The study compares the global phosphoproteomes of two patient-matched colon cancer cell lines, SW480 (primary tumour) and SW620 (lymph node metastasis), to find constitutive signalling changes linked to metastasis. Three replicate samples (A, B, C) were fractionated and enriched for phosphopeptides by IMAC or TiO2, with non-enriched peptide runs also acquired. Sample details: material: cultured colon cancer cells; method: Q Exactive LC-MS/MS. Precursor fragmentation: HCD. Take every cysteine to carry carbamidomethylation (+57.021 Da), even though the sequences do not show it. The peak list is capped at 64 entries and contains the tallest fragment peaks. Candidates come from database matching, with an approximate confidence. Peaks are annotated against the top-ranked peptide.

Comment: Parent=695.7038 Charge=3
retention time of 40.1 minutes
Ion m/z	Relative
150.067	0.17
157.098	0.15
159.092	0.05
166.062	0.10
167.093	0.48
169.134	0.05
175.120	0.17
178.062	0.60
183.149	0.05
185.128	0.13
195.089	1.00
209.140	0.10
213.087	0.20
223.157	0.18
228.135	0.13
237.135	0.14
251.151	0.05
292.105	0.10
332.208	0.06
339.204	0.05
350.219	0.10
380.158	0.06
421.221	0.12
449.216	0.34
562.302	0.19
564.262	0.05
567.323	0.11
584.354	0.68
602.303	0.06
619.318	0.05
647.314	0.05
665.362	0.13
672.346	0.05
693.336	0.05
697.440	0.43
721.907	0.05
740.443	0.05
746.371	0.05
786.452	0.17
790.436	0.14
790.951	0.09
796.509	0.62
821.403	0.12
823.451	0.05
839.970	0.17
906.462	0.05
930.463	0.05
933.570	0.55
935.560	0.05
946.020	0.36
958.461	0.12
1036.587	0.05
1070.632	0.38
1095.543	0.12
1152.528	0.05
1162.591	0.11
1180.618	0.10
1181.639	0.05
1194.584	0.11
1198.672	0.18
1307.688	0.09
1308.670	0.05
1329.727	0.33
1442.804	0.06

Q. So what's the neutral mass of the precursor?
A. Result 2084.090 Da; calc: (m/z − 1.00728) × 3.

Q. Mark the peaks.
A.
y1 +R 175.120
y5 584.354
y6 +L 697.440
y7 +V 796.509
y8 +H 933.570
y9 +H 1070.632
y10 +Q 1198.672
y11 +M 1329.727
y11++ 665.362
y12 +I 1442.804
y12++ 721.907
y13++ +H 790.436
y14++ +V 839.970
y16++ +PD 946.020
b2 +GH 195.089
b10 1152.528
y5-NH3 567.323
y10-NH3 1181.639
a2 167.093
int. VH-CO 209.140
int. PD 213.087
int. HI-CO 223.157
int. VH 237.135
int. HI 251.151
int. PIQ 339.204
int. VHI 350.219
int. HPDV 449.216
int. PDVHI 562.302

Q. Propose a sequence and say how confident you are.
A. GHPDVHIMQHHVLPIQAR
Confidence in the match: 0.99

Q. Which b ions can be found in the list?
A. b2 and b10.